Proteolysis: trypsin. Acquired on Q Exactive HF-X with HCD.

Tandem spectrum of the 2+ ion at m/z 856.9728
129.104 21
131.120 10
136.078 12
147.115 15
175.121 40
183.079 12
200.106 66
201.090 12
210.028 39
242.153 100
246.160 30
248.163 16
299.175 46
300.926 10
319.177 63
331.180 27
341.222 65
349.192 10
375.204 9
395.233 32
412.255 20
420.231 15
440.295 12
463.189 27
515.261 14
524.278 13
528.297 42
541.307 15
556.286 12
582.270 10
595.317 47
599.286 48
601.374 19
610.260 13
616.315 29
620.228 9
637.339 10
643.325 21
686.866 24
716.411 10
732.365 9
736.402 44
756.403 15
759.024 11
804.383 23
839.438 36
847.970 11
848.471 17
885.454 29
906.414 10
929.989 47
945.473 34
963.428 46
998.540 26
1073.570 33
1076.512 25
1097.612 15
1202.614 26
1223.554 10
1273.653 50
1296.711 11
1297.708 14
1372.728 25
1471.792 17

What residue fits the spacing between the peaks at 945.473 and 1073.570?
gap=128.097; residue=lysine (K); residue mass=128.095

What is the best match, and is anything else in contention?
- LQVVAEKNDDILEAR (0.99)

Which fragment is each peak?
y1+: 175.121
b2+: 242.153
y2+: 246.160
b3+: 341.222
y3+: 375.204
b4+: 440.295
y5+: 601.374
y12++: 686.866
y6+: 716.411
y13++: 736.402
parent-H2O++: 847.970
parent-H2O++ M+1: 848.471
y8+: 945.473
y9+: 1073.570
y10+: 1202.614
y11+: 1273.653
y12+: 1372.728
y13+: 1471.792

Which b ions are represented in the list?
b2, b3 and b4.